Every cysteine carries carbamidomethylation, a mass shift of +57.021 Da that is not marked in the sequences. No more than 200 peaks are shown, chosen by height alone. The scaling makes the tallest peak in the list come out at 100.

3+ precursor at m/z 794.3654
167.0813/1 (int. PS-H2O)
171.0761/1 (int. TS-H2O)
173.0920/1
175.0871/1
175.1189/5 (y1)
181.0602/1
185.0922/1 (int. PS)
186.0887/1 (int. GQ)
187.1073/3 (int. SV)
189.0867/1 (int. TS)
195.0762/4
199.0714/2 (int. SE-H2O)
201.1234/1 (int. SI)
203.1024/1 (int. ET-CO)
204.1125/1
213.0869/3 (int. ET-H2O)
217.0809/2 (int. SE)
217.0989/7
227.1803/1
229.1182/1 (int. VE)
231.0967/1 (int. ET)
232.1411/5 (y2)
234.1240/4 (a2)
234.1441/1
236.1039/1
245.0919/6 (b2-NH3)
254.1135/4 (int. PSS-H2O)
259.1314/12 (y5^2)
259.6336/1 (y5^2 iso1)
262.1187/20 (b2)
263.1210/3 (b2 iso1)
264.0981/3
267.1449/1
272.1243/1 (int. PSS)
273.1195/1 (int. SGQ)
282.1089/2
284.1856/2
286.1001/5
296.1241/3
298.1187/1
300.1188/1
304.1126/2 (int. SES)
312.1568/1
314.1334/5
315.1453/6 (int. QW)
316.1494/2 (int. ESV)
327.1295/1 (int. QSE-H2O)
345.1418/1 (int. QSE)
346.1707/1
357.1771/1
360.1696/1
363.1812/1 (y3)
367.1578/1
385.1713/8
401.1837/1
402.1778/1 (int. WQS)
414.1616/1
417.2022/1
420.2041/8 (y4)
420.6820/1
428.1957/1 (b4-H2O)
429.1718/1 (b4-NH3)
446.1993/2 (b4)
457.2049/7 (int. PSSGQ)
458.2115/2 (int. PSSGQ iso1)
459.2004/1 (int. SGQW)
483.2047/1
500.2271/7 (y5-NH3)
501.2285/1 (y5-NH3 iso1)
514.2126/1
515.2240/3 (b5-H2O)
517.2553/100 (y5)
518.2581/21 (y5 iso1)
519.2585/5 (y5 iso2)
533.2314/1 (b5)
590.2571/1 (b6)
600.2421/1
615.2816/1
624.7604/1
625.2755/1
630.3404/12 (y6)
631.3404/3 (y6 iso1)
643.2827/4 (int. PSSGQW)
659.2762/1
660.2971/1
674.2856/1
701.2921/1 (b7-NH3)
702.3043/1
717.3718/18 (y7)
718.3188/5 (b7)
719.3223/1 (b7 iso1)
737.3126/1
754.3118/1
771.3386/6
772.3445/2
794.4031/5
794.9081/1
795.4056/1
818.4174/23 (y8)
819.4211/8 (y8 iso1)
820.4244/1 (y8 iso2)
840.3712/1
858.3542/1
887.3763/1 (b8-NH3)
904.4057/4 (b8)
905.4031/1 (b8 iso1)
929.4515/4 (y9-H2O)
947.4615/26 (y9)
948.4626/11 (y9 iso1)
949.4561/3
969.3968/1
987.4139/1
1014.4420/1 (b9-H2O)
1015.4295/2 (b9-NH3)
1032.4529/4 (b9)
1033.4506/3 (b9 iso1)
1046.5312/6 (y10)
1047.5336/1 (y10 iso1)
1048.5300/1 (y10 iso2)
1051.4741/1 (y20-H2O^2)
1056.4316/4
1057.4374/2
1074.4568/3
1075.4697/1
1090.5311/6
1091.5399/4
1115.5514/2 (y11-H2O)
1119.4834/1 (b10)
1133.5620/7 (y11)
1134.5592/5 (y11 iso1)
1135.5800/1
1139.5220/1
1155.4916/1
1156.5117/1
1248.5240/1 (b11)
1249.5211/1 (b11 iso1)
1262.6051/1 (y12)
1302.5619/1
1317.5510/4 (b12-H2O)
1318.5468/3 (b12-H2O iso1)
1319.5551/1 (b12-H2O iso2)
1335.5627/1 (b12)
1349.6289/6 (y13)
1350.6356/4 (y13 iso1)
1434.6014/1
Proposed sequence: FNPSSGQWQSESVETSIPGMGR
Reliability: very high, 99%
Mods: none | Formula: C101H153N29O36S | Calculated mass: 2380.0754 Da | Bonds covered: 19 of 21 | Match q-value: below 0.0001 | Protein: Lipoprotein (MXAN_6658, Q1CXU8) | Position in protein: 556-577 | Taxon: Myxococcus xanthus | Observed mass: 2380.074 Da | Order taken from the database: F1-N2, P3-S4

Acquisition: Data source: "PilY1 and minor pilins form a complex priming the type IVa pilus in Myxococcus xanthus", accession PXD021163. Taxon: Myxococcus xanthus DK 1622. Cleavage enzyme: trypsin. Instrument | Q Exactive.